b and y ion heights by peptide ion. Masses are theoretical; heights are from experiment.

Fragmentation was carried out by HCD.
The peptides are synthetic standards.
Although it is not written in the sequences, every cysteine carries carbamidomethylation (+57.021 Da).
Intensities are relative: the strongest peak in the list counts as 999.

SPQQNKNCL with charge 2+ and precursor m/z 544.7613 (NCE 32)
132.102|180 <y1>
185.092|629 <b2>
292.133|549 <y2>
313.151|160 <b3>
399.199|90 <b7(2+)>
406.175|130 <y3>
479.214|210 <b8(2+)>
501.245|999 <y8(2+)>
534.270|260 <y4>
555.252|150 <b5>
648.313|400 <y5>
776.372|290 <y6>
797.390|310 <b7>
904.431|230 <y7>

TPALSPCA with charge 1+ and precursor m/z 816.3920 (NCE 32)
199.108|120 <b2>
250.086|270 <y2>
270.145|380 <b3>
347.138|999 <y3>
383.229|180 <b4>
434.170|250 <y4>
470.261|270 <b5>
715.344|40 <y7>
727.344|10 <b7>

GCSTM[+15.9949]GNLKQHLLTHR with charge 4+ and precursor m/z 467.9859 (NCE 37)
175.119|509 <y1>
218.059|260 <b2>
312.178|160 <y2>
320.200|20 <y5(2+)>
388.730|150 <y6(2+)>
413.226|639 <y3>
439.590|50 <y11(3+)>
452.759|30 <y7(2+)>
488.602|70 <y12(3+)>
516.807|220 <y8(2+)>
522.284|30 <y13(3+)>
526.310|999 <y4>
573.349|120 <y9(2+)>
630.370|70 <y10(2+)>
639.394|619 <y5>
658.881|450 <y11(2+)>
732.399|170 <y12(2+)>
776.453|509 <y6>
904.511|410 <y7>
1032.606|160 <y8>